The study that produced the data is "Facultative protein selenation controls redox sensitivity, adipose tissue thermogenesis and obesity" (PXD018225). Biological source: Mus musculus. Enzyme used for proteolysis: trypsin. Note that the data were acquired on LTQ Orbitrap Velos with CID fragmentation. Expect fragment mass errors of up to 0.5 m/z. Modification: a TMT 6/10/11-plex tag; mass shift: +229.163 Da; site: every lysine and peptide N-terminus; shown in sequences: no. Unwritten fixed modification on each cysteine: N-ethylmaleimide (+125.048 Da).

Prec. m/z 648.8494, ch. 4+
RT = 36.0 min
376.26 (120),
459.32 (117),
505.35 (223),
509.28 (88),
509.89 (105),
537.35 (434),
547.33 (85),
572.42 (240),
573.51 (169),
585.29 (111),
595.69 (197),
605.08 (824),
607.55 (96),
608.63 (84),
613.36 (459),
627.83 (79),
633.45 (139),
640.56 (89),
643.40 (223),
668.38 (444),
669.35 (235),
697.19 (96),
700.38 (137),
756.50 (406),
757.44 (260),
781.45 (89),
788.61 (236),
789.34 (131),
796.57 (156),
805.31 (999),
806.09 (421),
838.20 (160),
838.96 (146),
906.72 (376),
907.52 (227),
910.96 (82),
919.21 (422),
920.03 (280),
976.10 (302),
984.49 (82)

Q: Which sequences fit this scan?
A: TQIAICPNNHEVHIYEK (confidence 99%)

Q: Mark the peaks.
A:
m/z 376.26: y1
m/z 459.32: b2
m/z 505.35: y2
m/z 509.28: y6++
m/z 537.35: y11+++
m/z 572.42: b3
m/z 613.36: y12+++
m/z 643.40: b4
m/z 668.38: y3
m/z 669.35: y3 M+1
m/z 756.50: b5 or y10++
m/z 781.45: y4
m/z 788.61: b11++
m/z 805.31: y11++
m/z 838.20: b12++
m/z 906.72: b13++
m/z 919.21: y12++
m/z 984.49: b6

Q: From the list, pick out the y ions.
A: y1, y2, y3, y4, y6, y11 and y12.